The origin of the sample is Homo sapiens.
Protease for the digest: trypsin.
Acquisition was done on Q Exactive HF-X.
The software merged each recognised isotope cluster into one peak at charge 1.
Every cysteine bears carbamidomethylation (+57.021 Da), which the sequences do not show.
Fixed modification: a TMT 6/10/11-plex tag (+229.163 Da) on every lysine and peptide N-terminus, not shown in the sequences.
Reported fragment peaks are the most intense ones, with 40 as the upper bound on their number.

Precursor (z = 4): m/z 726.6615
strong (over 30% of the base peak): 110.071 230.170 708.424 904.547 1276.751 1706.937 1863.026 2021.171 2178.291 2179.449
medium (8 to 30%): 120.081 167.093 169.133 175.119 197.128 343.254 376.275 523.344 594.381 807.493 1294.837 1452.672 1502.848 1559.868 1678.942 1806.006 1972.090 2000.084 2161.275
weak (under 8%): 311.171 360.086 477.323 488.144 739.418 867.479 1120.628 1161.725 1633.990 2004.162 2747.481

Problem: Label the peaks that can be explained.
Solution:
  376.275 y1+
  523.344 y2+
  594.381 y3+
  708.424 y4+
  807.493 y5+
  904.547 y6+
  343.254 b1+
  1161.725 b7+
  1276.751 b8+
  1502.848 b10+
  1559.868 b11+
  1706.937 b12+
  1806.006 b13+
  1863.026 b14+
  2000.084 b15+
  1678.942 a12+
  1972.090 a15+
  169.133 int. PV-CO
  197.128 int. PV
  311.171 int. PVN
  110.071 H immonium
  120.081 F immonium
  230.170 cleaved tag

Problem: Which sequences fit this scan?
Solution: LTSTATKDPEGFVGHPVNAFK [confident, 99%]